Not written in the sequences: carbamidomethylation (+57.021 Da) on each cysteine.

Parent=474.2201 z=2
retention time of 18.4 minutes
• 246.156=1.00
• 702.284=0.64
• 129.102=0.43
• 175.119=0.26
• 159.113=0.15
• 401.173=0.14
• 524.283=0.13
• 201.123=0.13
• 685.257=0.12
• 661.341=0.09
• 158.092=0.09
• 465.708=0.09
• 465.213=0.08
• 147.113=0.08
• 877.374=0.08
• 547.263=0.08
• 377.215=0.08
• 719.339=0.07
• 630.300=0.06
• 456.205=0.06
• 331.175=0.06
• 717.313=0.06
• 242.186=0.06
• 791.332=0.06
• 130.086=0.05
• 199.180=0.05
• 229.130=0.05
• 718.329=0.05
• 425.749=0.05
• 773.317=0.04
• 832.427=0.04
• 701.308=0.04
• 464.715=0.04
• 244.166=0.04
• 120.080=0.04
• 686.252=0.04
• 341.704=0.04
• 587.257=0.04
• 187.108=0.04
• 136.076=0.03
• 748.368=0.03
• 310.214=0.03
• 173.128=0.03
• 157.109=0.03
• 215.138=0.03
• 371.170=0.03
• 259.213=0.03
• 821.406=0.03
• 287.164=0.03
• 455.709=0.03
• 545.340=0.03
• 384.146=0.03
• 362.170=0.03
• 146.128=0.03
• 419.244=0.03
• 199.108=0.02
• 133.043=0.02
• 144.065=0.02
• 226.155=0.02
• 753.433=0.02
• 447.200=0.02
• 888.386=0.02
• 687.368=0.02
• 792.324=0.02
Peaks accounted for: y1 +R at 175.119, y2 +A at 246.156, y4 +WD at 547.263, y6 +Q[Deamidated]D at 791.332, b4 at 587.257, b5 +D at 702.284, b6 +A at 773.317, y1-H2O at 157.109, y1-NH3 at 158.092, y2-NH3 at 229.130, b5-NH3 at 685.257, precursor-H2O++ at 465.213, precursor-NH3++ at 465.708
Possible sequences:
* RQ[Deamidated]DWDAR: almost certain, 98%
Modifications: deamidation on Q2; Chemical formula: C39H58N14O14; Theoretical neutral mass: 946.4257 Da; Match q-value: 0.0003; Neutral mass: 946.426 Da; Stretches of unproven order: Q2-D3

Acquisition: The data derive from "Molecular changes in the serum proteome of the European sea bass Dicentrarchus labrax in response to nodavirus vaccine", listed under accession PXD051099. The biological source of the sample is Dicentrarchus labrax. Sample conditions: material: blood serum. Digestion enzyme: trypsin. For these measurements the instrument was Orbitrap Exploris 480.